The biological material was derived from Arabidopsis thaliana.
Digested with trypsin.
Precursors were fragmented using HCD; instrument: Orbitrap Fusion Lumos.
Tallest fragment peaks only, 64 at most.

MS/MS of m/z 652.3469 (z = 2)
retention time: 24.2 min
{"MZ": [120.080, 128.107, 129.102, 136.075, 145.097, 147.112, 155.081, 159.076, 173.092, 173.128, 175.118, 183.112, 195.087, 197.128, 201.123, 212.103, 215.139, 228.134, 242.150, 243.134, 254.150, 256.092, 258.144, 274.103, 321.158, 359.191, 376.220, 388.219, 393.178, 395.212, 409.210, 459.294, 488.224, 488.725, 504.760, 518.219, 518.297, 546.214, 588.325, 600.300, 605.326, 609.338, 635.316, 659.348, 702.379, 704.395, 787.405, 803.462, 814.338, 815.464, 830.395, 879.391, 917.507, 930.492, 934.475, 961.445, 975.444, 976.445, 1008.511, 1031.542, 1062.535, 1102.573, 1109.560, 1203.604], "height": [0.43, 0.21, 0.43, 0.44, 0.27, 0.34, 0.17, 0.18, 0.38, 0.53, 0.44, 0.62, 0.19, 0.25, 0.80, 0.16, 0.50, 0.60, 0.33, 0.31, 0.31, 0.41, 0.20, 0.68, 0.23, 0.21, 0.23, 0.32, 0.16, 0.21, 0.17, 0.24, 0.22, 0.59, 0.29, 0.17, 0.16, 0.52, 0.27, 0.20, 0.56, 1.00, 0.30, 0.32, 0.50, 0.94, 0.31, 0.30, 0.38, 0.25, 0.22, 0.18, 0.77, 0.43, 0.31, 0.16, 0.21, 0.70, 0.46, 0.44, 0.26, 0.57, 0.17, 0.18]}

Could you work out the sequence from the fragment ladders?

Precursor record: m/z 652.3469 | charge 2+ | neutral mass 1302.679 Da.

In the y series, reading runs from the C-terminus and begins at water plus a proton (19.018):
y1 147.112: +128.094 = K
y3 376.220: +229.108 = a gap that may be Q + T (this step gives no order)
y5 518.297: +142.077 = possibly A + A
y6 605.326: +87.029 = S
y7 704.395: +99.069 = V
y8 803.462: +99.067 = V
y9 917.507: +114.045 = N
MH+ minus the last y ion: 386.18 = residues not identified by this step

b ladder, read from the N-terminal end, beginning with a proton (1.007):
b2 159.076: +158.069 = a gap that may be A + S, or G + T (this step gives no order)
b3 274.103: +115.027 = D
b(n) 600.300: +326.197 = residues not identified by this step

From b 274.103, y 917.507 and the neutral mass: 113.08 = L/I

Putting the steps together: {158.069}DLNVVS{142.077}{229.108}K. This is not a full sequence. L stands for leucine or isoleucine, which have the same mass.

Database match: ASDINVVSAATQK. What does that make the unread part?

- AS: calculated 158.069, observed 158.069
- AA: calculated 142.074, observed 142.077
- TQ: calculated 229.106, observed 229.108
Its calculated mass is 1302.678 Da, and the precursor gives 1302.679.

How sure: very high, 99%
Ion assignments:
704.395  y7
917.507  y9
274.103  b3
605.326  y6
129.102  y1-18
256.092  b3-18
147.112  y1
803.462  y8
376.220  y3
359.191  y3-17
258.144  y2-17
600.300  b6
159.076  b2
518.297  y5